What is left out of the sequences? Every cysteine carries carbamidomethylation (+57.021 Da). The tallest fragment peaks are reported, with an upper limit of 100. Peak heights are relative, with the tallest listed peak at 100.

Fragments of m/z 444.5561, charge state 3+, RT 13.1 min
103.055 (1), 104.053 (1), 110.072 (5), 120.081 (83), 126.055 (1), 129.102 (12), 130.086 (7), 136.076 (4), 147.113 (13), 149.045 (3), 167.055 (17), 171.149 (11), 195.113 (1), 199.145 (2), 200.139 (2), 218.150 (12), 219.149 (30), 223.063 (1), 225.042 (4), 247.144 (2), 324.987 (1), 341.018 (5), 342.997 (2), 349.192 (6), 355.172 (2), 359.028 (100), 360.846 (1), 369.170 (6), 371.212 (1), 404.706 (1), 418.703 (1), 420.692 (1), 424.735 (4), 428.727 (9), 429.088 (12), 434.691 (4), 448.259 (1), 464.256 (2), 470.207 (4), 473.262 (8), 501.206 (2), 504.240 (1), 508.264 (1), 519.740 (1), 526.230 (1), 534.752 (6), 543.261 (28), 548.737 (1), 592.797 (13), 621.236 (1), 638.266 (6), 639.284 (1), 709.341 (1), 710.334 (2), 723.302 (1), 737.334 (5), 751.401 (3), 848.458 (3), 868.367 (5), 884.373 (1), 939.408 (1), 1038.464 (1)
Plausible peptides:
#1 FVNDDRHVMAK, 0.99
Modified residues: none
Molecular formula: C57H90N18O17S
Monoisotopic mass: 1330.6452 Da
Share of listed intensity explained: 50%
Backbone bonds with an ion: 8 of 10
Protein: Interleukin enhancer-binding factor 3 (ILF3, Q12906)
Protein positions: 7-17
Protein's organism: Homo sapiens
Order not shown by the fragments: N3-D4, R6-H7
Annotated peaks: 147.113 y1+ +K; 218.150 y2+ +A; 349.192 y3+ +M; 448.259 y4+ +V; 371.212 y6++ +RH; 428.727 y7++ +D; 543.261 y9++ +ND; 592.797 y10++ +V; 247.144 b2+ +FV; 129.102 y1-H2O+; 130.086 y1-NH3+; 200.139 y2-H2O+; 534.752 y9-NH3++; 219.149 a2+; 501.206 internal-NDDR; 508.264 internal-DRHV; 104.053 M immonium; 110.072 H immonium; 120.081 F immonium

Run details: Taxonomy: Homo sapiens. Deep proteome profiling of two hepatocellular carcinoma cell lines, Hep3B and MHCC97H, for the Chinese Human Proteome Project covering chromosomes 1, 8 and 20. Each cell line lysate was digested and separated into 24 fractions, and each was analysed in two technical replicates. Sample conditions: run type: fraction series; strain: Hep3B; material: cells; health: hepatocellular carcinoma; method: Q Exactive, data-dependent LC-MS/MS; fraction: fraction 2. Fragmentation method: HCD.